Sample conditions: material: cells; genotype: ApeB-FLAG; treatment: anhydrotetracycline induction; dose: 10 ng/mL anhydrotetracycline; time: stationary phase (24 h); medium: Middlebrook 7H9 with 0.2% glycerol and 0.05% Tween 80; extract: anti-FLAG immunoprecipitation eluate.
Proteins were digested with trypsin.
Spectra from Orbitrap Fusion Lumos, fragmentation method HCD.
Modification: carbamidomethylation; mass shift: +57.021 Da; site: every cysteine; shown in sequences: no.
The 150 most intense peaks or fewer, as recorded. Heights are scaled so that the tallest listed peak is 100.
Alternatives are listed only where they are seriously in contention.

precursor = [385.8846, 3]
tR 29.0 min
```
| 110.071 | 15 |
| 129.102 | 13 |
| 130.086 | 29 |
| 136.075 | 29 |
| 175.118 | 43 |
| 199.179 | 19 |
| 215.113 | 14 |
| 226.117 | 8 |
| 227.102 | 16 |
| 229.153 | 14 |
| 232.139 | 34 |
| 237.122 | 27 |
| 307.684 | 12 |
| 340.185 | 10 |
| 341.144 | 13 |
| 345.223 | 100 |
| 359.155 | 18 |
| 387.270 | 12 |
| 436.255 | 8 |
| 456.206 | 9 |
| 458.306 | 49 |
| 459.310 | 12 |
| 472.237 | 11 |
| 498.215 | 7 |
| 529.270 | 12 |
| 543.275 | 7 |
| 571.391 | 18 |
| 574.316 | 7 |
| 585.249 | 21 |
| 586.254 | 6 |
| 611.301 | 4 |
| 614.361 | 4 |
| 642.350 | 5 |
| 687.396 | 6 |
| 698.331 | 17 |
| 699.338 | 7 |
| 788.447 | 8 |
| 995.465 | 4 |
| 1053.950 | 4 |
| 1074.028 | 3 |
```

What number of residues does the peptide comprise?
Peptide length = 10 residues.

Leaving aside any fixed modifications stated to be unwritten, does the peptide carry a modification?
No, nothing to report.

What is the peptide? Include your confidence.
{"DKDPELIIGR": 0.99}

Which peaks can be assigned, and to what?
175.118: y1, 232.139: y2, 345.223: y3, 458.306: y4, 571.391: y5, 359.155: b3, 456.206: b4, 585.249: b5, 698.331: b6, 215.113: y2-NH3, 226.117: b2-H2O, 227.102: b2-NH3, 341.144: b3-H2O, 340.185: int(PEL), 459.310: y4 iso1, 586.254: b5 iso1, 699.338: b6 iso1

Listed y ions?
y1, y2, y3, y4 and y5.

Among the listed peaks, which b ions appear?
b3, b4, b5 and b6.

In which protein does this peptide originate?
Fatty acid synthase (MSMEI_4637, I7GCU8), residues 1604 to 1613.